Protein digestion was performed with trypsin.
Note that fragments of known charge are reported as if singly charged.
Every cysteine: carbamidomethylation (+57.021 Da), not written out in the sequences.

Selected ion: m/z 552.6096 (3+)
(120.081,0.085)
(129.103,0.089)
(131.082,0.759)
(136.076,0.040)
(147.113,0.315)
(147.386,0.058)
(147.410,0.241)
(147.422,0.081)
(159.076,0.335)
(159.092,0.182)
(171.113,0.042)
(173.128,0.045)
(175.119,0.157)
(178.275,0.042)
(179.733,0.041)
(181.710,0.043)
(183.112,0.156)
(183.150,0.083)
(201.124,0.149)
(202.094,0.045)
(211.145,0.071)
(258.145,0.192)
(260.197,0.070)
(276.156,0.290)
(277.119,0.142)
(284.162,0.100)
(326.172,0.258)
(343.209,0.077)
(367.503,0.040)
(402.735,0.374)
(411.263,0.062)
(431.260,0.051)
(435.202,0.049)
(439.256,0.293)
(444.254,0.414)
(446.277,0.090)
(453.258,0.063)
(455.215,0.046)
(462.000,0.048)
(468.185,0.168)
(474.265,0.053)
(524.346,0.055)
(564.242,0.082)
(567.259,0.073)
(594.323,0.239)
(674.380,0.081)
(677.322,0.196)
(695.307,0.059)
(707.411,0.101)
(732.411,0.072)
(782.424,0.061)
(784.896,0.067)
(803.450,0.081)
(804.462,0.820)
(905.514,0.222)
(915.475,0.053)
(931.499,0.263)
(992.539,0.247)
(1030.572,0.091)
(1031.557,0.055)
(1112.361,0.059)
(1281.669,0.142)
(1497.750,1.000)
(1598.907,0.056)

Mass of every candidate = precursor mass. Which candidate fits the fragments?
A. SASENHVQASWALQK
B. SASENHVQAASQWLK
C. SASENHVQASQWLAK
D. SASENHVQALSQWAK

B: SASENHVQAASQWLK.

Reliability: 0.99
Annotated peaks:
147.113,y1
260.197,y2
446.277,y3
732.411,y6
803.450,y7
931.499,y8
1030.572,y9
1281.669,y11
1497.750,y13
784.896,y14^2
159.076,b2
129.103,y1-H2O
131.082,a2
468.185,int. SENH
159.092,imm(W)